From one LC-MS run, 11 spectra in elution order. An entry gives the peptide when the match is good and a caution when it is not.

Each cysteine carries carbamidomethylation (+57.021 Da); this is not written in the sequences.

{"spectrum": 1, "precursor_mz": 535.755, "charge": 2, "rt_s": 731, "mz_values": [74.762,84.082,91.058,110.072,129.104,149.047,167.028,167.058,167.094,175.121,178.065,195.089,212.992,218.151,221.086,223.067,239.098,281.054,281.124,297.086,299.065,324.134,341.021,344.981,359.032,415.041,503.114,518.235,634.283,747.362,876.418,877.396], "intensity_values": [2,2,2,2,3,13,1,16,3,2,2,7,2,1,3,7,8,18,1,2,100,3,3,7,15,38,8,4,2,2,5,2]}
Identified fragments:
110.072 → immonium H
167.094 → a2
175.121 → y1
195.089 → b2
324.134 → b3
634.283 → y5
747.362 → y6
876.418 → y7
Assignment: GHELSNEER
Match probability: 75%
Precursor neutral mass: 1069.495 Da

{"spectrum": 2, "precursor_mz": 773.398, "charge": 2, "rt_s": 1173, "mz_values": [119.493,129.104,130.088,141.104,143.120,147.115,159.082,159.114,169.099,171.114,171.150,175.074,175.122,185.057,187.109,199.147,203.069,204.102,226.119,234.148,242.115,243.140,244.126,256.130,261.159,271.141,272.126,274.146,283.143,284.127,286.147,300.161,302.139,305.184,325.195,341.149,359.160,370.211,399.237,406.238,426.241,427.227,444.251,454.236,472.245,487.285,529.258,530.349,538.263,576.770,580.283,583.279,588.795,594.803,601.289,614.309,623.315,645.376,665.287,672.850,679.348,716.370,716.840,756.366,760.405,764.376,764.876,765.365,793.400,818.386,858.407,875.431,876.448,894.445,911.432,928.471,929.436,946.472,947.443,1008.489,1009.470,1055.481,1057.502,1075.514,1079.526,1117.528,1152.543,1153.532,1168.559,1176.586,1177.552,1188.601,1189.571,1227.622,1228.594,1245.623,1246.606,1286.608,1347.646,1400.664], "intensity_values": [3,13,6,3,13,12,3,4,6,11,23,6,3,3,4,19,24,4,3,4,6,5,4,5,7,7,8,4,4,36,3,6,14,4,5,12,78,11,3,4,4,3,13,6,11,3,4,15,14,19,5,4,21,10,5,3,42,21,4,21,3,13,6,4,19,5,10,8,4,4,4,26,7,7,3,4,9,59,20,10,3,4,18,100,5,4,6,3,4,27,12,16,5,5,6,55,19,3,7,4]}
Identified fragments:
129.104 → y1-H2O
130.088 → y1-NH3
147.115 → y1
171.150 → a2
199.147 → b2
234.148 → y2
305.184 → y3
370.211 → b4
406.238 → y4
580.283 → y11-NH3^2
588.795 → y11^2
679.348 → y6
793.400 → y7
894.445 → y8
1008.489 → y9
1009.470 → b10-H2O
1079.526 → y10
1176.586 → y11
1347.646 → y13
Assignment: VVGNPANTNCLTASK
Match probability: 99%
Molecular formula: C63H108N20O23S
Share of listed intensity explained: 16%
Source protein: Malate dehydrogenase, cytoplasmic (MDH1, P40925)
Precursor neutral mass: 1544.781 Da

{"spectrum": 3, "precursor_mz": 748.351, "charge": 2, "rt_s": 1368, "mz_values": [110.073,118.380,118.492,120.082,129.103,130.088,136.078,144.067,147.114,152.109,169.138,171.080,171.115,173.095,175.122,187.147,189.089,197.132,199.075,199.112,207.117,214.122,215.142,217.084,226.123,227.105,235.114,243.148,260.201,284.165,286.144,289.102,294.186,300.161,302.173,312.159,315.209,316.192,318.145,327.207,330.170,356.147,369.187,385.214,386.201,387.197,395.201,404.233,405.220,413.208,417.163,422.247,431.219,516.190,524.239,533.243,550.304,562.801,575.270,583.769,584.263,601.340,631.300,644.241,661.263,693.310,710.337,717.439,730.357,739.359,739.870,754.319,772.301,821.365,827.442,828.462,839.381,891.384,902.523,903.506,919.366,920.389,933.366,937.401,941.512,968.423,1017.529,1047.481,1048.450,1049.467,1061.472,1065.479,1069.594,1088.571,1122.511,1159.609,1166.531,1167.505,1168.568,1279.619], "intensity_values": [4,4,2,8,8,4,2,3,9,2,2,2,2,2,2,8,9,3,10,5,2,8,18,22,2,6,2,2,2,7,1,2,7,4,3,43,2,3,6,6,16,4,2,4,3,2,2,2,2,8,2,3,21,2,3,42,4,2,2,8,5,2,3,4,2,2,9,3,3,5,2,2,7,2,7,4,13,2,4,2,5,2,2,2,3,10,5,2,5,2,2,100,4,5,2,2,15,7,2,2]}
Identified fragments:
120.082 → immonium F
129.103 → y1-H2O
130.088 → y1-NH3
147.114 → y1
171.115 → internal TP-CO
187.147 → internal TL-CO
189.089 → a2
197.132 → internal TL-H2O
199.075 → b2-H2O
199.112 → internal TP
215.142 → internal TL
217.084 → b2
227.105 → internal PE
289.102 → internal CQ
294.186 → y2
302.173 → a3
312.159 → b3-H2O
316.192 → internal TLT
330.170 → b3
356.147 → internal PEE
404.233 → y3-H2O
405.220 → y3-NH3
413.208 → b4-H2O
417.163 → internal CQQ
422.247 → y3
431.219 → b4
524.239 → y8-H2O^2
533.243 → y8^2
550.304 → y4
583.769 → y9^2
631.300 → y10-H2O^2
644.241 → internal PEECQ
693.310 → y5-NH3
710.337 → y5
772.301 → internal PEECQQ
821.365 → y6-H2O
839.381 → y6
968.423 → y7
1048.450 → y8-NH3
1065.479 → y8
1166.531 → y9
1279.619 → y10
Assignment: DTLTPEECQQFK
Match probability: 99%
Molecular formula: C63H98N16O24S
Share of listed intensity explained: 73%
Source protein: Septin-7 (SEPTIN7, Q16181)
Precursor neutral mass: 1494.687 Da

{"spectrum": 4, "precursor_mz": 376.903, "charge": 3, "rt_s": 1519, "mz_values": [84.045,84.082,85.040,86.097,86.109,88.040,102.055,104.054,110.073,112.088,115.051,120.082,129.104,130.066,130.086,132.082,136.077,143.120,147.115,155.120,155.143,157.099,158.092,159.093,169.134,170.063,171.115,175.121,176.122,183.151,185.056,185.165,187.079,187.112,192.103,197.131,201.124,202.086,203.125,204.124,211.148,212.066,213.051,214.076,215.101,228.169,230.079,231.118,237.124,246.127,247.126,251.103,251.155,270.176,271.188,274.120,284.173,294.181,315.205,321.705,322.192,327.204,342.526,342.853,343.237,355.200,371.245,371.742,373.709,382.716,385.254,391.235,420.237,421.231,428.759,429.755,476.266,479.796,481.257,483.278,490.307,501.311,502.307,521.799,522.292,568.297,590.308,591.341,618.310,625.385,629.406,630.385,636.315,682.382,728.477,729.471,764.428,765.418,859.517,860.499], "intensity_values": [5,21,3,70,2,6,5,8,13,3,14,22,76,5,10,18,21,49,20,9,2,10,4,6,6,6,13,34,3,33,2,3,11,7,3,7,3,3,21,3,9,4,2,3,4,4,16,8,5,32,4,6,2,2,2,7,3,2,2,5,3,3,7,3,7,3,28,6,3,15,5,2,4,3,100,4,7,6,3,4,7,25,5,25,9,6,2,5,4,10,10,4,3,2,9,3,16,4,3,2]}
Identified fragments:
84.082 → immonium K-NH3
86.097 → immonium L/I
104.054 → immonium M
129.104 → y1-H2O
130.086 → y1-NH3
143.120 → a2
147.115 → y1
171.115 → b2
251.155 → y5^2
315.205 → y6^2
355.200 → internal PGSI
479.796 → y9^2
483.278 → b10-NH3^2
501.311 → y5
629.406 → y6
728.477 → y7
859.517 → y8
Assignment: GLVMVKPGSIK
Match probability: 80%
Precursor neutral mass: 1127.687 Da

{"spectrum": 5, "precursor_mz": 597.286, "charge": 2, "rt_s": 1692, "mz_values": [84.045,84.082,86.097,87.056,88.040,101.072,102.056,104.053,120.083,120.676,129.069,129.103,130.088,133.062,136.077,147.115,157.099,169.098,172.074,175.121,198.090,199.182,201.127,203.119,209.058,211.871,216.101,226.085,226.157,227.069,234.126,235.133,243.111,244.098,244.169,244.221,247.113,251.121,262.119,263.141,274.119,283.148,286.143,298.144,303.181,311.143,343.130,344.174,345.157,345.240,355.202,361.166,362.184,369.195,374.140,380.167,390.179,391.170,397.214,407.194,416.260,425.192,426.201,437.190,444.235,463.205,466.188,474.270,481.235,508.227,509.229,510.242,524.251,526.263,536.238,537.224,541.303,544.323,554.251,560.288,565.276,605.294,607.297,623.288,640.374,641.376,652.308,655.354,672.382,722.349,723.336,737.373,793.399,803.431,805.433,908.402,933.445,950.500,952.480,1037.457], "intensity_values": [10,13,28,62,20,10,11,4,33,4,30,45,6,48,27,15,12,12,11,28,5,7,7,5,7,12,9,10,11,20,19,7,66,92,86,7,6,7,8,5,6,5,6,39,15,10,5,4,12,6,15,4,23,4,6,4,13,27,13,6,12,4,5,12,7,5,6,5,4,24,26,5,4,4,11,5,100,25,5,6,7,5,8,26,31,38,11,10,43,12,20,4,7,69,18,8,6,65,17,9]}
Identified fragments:
84.045 → immonium E-H2O
88.040 → immonium D
102.056 → immonium E
104.053 → immonium M
129.103 → a2
157.099 → b2
175.121 → y1
286.143 → b3
390.179 → y3-NH3
623.288 → y5
722.349 → y6
793.399 → y7
908.402 → y8
1037.457 → y9
Assignment: GVEDAVSEMTR
Match probability: 65%
Precursor neutral mass: 1192.557 Da

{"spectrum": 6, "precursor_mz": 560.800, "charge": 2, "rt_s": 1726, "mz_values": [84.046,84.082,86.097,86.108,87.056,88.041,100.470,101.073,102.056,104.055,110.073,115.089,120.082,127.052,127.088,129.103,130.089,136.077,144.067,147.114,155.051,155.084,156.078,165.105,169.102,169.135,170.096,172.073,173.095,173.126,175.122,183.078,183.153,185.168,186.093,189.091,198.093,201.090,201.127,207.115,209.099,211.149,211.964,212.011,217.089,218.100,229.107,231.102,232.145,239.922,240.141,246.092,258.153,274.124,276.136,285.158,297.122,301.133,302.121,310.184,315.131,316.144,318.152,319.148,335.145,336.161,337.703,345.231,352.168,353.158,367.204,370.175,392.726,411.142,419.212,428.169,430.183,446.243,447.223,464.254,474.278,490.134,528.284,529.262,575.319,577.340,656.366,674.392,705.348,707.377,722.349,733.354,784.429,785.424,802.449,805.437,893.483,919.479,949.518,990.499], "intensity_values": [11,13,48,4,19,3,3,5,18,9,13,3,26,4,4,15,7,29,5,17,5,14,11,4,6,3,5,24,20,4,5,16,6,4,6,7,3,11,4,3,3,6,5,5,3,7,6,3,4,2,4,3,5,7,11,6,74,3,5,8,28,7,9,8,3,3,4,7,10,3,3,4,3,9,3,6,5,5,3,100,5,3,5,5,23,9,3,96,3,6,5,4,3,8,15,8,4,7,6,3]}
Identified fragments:
84.046 → immonium E-H2O
86.097 → immonium L/I
87.056 → immonium N
101.073 → immonium Q
102.056 → immonium E
120.082 → immonium F
172.073 → b2
175.122 → y1
232.145 → y2
301.133 → b3-H2O
302.121 → b3-NH3
337.703 → y6^2
345.231 → y3
392.726 → y7-H2O^2
575.319 → y5
674.392 → y6
784.429 → y7-H2O
785.424 → y7-NH3
802.449 → y7
949.518 → y8
Assignment: GNFQVTELGR
Match probability: 99%
Molecular formula: C48H77N15O16
Share of listed intensity explained: 33%
Source protein: U5 small nuclear ribonucleoprotein 200 kDa helicase (SNRNP200, O75643)
Precursor neutral mass: 1119.585 Da

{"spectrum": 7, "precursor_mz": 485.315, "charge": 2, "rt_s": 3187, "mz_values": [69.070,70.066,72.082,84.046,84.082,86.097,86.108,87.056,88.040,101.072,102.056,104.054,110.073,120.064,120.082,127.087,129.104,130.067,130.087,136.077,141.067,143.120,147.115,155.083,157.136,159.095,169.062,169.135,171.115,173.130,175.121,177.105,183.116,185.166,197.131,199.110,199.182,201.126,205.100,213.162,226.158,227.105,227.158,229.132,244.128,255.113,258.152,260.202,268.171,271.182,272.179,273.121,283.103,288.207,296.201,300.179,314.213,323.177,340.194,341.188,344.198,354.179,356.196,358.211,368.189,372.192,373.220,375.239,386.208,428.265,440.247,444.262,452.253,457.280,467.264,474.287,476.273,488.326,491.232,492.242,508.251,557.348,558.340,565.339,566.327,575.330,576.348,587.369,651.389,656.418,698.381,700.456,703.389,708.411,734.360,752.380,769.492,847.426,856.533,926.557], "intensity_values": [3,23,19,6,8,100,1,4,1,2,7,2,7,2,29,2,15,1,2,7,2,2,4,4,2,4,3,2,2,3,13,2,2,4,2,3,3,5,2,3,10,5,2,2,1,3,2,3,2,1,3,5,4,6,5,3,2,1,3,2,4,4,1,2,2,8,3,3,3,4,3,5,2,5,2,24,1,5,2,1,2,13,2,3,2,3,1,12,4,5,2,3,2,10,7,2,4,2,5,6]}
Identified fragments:
70.066 → immonium P
72.082 → immonium V
86.097 → immonium L/I
173.130 → a2
175.121 → y1
183.116 → b2-H2O
201.126 → b2
296.201 → b3-H2O
314.213 → b3
356.196 → y3-NH3
373.220 → y3
444.262 → y4
557.348 → y5
656.418 → y6
856.533 → y8
Assignment: ISLVLAPTR
Match probability: 95%
Molecular formula: C44H80N12O12
Share of listed intensity explained: 37%
Precursor neutral mass: 968.615 Da

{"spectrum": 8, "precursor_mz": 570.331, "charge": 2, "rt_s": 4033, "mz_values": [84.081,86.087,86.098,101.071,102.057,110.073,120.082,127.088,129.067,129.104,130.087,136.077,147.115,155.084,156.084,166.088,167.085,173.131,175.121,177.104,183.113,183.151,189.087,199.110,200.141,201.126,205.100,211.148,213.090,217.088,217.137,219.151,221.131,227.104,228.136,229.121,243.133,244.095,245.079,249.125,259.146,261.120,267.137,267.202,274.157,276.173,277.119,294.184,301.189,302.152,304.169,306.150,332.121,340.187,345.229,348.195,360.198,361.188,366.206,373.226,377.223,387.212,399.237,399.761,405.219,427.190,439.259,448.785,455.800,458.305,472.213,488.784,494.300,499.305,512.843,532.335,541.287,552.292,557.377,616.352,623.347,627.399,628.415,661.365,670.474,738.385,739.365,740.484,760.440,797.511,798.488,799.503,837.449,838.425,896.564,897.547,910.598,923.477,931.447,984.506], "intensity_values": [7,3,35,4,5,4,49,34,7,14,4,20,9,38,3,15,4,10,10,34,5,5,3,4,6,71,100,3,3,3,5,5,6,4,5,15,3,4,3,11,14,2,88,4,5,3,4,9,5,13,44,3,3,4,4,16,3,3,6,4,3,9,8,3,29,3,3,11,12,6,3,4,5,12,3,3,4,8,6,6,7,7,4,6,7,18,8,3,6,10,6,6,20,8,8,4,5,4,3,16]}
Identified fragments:
86.098 → immonium L/I
101.071 → a2
102.057 → immonium E
129.067 → b2
175.121 → y1
244.095 → b3
345.229 → y3
448.785 → y8^2
458.305 → y4
557.377 → y5
670.474 → y6
799.503 → y7
896.564 → y8
Assignment: GADPELVLLGR
Match probability: 85%
Molecular formula: C50H86N14O16
Share of listed intensity explained: 10%
Source protein: Selenoprotein M (SELENOM, Q8WWX9)
Precursor neutral mass: 1138.647 Da

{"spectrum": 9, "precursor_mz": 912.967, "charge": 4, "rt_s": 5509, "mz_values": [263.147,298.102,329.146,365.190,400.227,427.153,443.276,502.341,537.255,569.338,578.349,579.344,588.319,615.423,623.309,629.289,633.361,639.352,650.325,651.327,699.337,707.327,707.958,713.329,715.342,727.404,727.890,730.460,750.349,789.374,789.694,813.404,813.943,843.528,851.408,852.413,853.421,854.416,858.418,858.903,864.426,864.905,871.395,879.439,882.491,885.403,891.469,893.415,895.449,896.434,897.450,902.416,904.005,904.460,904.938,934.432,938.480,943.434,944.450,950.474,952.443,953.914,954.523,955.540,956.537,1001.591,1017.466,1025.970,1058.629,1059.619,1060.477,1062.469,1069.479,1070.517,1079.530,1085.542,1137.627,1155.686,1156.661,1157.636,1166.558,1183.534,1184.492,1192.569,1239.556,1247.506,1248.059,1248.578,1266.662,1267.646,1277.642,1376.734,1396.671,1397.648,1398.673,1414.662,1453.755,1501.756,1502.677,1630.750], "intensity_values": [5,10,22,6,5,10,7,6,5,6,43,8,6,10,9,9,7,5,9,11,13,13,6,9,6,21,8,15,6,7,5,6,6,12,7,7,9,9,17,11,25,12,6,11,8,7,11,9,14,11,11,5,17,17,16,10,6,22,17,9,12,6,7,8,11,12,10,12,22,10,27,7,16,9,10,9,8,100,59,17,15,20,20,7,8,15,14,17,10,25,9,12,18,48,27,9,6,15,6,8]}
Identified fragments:
298.102 → b2
502.341 → y4
569.338 → y11-H2O^2
578.349 → y11^2
615.423 → y5
633.361 → y12-H2O^2
713.329 → b18^3
730.460 → y6
750.349 → b12^2
789.374 → b20^3
843.528 → y7
893.415 → b15-NH3^2
902.416 → b24^3
943.434 → b16-H2O^2
952.443 → b16^2
1001.591 → y9
1017.466 → b17-NH3^2
1025.970 → b17^2
1058.629 → y10
1060.477 → b18-H2O^2
1069.479 → b18^2
1155.686 → y11
1183.534 → b20^2
Assignment: CHEPCRPLHQLATDSTFSLDQPGGTLDLTLIR
Match probability: 90%
Molecular formula: C156H250N46O51S2
Share of listed intensity explained: 30%
Source protein: Transcription intermediary factor 1-beta (TRIM28, Q13263)
Precursor neutral mass: 3647.839 Da

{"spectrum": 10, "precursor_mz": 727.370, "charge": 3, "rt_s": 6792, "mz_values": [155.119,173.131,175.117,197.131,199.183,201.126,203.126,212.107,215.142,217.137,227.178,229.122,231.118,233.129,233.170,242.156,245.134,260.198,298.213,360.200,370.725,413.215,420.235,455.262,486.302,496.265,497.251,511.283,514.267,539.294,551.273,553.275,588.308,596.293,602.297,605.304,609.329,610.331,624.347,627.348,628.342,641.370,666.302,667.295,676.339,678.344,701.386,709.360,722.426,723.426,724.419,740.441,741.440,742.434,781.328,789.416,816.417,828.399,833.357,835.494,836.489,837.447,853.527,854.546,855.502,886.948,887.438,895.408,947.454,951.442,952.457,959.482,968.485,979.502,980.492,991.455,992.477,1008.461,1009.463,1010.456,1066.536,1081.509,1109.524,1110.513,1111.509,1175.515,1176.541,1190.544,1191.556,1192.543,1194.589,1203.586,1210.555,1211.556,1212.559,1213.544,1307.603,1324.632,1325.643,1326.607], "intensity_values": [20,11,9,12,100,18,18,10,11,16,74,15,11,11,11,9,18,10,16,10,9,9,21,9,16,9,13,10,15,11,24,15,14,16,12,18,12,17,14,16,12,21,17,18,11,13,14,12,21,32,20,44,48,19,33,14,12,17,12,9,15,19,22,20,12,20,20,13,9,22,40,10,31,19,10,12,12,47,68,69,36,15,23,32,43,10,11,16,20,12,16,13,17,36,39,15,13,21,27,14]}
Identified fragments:
175.117 → y1
217.137 → a2
245.134 → b2
514.267 → y4-NH3
588.308 → y5
602.297 → y10^2
678.344 → y17^3
701.386 → y6
816.417 → y7
828.399 → y14-H2O^2
886.948 → y15^2
959.482 → b8-H2O
968.485 → y16^2
979.502 → y8
1066.536 → y9
1203.586 → y10
Assignment: FPYVELDLHSYDLGIENR
Match probability: 90%
Molecular formula: C100H146N24O31
Share of listed intensity explained: 13%
Source protein: Isocitrate dehydrogenase [NADP] cytoplasmic (IDH1, O75874)
Precursor neutral mass: 2179.088 Da

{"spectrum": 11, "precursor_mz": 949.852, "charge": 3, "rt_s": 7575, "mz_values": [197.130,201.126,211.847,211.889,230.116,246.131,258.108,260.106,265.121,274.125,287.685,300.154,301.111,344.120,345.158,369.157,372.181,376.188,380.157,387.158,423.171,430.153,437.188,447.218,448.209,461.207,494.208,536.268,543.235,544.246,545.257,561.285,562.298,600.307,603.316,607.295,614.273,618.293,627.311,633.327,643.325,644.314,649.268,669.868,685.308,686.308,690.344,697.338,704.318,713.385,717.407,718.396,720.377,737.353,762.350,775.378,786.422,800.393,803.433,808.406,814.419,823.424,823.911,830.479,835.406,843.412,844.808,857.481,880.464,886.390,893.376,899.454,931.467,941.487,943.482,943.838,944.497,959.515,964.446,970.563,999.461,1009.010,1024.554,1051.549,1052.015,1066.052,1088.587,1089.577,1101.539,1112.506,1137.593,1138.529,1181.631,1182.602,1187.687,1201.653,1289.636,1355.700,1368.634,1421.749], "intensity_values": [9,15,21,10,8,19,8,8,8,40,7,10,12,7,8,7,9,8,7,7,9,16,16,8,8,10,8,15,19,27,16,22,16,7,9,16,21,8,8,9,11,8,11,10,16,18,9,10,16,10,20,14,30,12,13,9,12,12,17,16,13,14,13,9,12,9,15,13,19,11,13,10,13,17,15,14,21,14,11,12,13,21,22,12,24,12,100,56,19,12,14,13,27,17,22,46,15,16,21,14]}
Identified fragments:
300.154 → internal ELG
536.268 → y9-NH3^2
669.868 → y11^2
713.385 → y12^2
717.407 → y6
814.419 → b15-H2O^2
823.424 → b15^2
830.479 → y7
943.482 → precursor-H2O^3
943.838 → precursor-NH3^3
944.497 → b17^2
1009.010 → b18^2
1088.587 → y9
1201.653 → y10
1421.749 → b13
Assignment: GEQPPFRPSLALQSHLEELGLLMQR picked at isotope +1
Match probability: 80%
Precursor neutral mass: 2846.534 Da (M+1 peak)

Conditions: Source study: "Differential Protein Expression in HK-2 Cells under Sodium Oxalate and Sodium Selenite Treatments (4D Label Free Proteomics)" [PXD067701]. Species sampled: Homo sapiens. Human proximal tubular HK-2 cells were exposed to sodium oxalate (with sodium selenite also studied) to investigate oxalate-induced injury and ferroptosis by label-free proteomics. These runs hold untreated HK-2 cells and sodium oxalate-treated cells, three replicates each. The sample: strain: HK-2; material: cells. Proteolysis: trypsin. Fragmentation: HCD; instrument: Q Exactive.